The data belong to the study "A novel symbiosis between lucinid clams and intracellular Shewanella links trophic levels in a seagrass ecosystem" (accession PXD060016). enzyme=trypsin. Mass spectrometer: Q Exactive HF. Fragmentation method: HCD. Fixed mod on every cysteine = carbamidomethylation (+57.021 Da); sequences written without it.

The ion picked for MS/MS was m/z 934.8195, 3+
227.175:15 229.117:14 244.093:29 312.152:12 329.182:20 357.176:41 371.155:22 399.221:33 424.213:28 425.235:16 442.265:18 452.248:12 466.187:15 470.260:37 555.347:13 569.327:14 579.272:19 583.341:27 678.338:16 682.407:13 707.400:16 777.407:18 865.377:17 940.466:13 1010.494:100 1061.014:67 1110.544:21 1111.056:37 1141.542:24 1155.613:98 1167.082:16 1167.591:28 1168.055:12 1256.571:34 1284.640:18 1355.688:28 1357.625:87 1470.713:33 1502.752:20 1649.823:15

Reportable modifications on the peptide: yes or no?
The answer is no.

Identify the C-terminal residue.
Residue: lysine (K).

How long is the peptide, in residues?
The peptide has 27 residues.

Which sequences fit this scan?
GADILLVTPSADFFAEPHVDGLIGYGK
Estimated probability: 99%
Competing matches: none close

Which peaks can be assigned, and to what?
227.18: int IL | 229.12: int DI | 244.09: b3 | 329.18: a4 | 357.18: b4 | 371.16: int PSAD | 399.22: int DGLI | 424.21: y4 | 442.27: a5 | 452.25: b5-H2O | 470.26: b5 | 555.35: a6 | 583.34: b6 | 678.34: y13^2+ | 682.41: b7 | 707.40: y7 | 1010.49: y19^2+ | 1061.01: y20^2+ | 1110.54: y21^2+ | 1155.61: y11 | 1167.08: y22^2+ | 1167.59: y22^2+ M+1 | 1284.64: y12 | 1355.69: y13 | 1502.75: y14 | 1649.82: y15

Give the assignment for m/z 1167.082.
The m/z 1167.082 peak is y22^2+, meaning the last 22 residues (LVTPSADFFAEPHVDGLIGYGK), charge 2+.